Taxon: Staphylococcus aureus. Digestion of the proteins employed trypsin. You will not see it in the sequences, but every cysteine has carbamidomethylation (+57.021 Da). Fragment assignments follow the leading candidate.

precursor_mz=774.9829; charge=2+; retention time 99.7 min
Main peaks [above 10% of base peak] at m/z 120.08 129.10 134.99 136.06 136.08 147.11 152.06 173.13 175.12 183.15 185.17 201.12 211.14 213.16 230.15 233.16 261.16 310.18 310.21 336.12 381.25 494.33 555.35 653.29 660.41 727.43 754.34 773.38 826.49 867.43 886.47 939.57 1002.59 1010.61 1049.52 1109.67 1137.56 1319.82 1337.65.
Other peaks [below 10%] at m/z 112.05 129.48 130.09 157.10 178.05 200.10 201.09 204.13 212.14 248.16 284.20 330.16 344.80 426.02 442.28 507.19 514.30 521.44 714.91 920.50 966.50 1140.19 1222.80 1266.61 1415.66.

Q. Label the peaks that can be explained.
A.
- 129.10: y1-H2O
- 130.09: y1-NH3
- 147.11: y1
- 204.13: y2
- 212.14: b2-H2O
- 230.15: b2
- 310.18: b3-NH3
- 310.21: int. PIV
- 381.25: int. PIVA
- 494.33: int. PIVAI
- 514.30: y5
- 555.35: y11^2
- 660.41: y13^2
- 727.43: y7
- 826.49: y8
- 939.57: y9
- 1010.61: y10
- 1109.67: y11
- 1319.82: y13

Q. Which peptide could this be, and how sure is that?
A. TKPIVAIVGRPNVGK (confidence 0.99)
Probably mixed in: VIAEGNVITPDMYK, 2+, precursor 775.40. Ions: b2 213.16, b3 284.20, y5 653.29, y6 754.34, y7 867.43, y8 966.50, y10 1137.56